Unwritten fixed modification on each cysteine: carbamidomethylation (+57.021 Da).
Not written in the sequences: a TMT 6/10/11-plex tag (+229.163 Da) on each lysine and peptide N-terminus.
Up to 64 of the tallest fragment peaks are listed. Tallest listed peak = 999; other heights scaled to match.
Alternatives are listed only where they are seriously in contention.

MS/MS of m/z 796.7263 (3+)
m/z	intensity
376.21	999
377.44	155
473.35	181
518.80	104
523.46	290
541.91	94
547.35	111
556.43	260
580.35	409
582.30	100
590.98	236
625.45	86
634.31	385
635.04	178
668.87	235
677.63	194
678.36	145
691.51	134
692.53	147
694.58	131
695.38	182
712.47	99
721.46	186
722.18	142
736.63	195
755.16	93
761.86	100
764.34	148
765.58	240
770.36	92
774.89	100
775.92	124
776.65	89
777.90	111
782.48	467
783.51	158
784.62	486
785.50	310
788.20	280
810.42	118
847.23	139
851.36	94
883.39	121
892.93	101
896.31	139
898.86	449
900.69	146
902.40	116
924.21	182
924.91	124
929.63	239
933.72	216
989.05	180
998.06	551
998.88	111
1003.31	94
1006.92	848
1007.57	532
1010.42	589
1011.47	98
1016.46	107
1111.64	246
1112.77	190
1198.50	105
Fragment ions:
- 376.21: y1
- 523.46: y2
- 580.35: y3
- 695.38: y4
- 782.48: y5
- 929.63: y6
- 1016.46: y7
- 810.42: b6
- 1010.42: b8
- 1111.64: b9
- 556.43: b9(2+)
- 1198.50: b10
- 933.72: b17(2+)
- 1006.92: b18(2+)
- 590.98: b10-18(2+)
- 634.31: b11-18(2+)
- 998.06: b18-18(2+)
- 783.51: y5+i
- 1011.47: b8+i
- 1112.77: b9+i
Top candidate: MSSSTSSLTSSSSFSDGFK
ID confidence: 99%
Modified residues: only the fixed ones
Chemical formula: C95[13C]8H164N22[15N]2O38S
Error: +0.1 ppm
Share of listed intensity explained: 48%
Backbone bonds with an ion: 11 of 18
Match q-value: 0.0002
Protein: Protein TANC1 (TANC1, Q9C0D5)
Residues: 1675-1693
Taxon: Homo sapiens
Residues whose order the peaks leave open: M1-S6, S7-L8

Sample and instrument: The sample was prepared from Homo sapiens. Enzymatic digestion was performed using trypsin. Acquisition: CID on Orbitrap Fusion. Expect fragment mass errors of up to 0.5 m/z.